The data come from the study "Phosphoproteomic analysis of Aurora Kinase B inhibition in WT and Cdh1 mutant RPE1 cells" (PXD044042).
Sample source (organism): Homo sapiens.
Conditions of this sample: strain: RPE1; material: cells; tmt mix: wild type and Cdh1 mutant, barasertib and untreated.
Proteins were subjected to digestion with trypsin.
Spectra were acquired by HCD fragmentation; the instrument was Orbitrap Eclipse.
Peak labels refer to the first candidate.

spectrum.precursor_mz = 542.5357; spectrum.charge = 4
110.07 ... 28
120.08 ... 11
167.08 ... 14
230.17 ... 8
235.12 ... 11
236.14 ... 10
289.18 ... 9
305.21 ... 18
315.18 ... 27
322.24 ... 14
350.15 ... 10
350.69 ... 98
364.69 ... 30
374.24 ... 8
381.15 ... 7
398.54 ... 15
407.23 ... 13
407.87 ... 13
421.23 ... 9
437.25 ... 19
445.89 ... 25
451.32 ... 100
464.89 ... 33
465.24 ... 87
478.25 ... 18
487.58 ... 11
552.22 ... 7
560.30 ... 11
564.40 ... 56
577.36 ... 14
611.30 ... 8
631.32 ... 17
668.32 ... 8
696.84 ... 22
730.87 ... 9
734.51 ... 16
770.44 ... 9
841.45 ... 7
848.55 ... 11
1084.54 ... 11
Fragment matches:
y1 +K(+304.21) 451.32
y2 +I 564.40
y4 +GL 734.51
y5 +N 848.55
b1 +(+304.21)-C(+57.02) 465.24
b3-H3PO4 631.32
b5-H3PO4 841.45
b7-H3PO4 1084.54
b8-H3PO4++ 611.30
b9-H3PO4++ 668.32
b10-H3PO4++ 696.84
a1 437.25
internal NEH 381.15
imm H 110.07
tag ion 305.21
Match: (+304.21)-C(+57.02)PS(+79.97)PINEHNGLIK(+304.21) (very strong)
Modifications: a TMTpro tag on the N-terminus, carbamidomethylation on C1, phosphorylation on S3 and a TMTpro tag on K13
Chemical formula: C79[13C]14H154N21[15N]4O29PS
Calculated mass: 2166.1154 Da
Protein: Fibronectin type-III domain-containing protein 3A (FNDC3A, Q9Y2H6)
Location: 211-223
Measured neutral mass: 2166.114 Da
Order taken from the database: P2-H8, G10-L11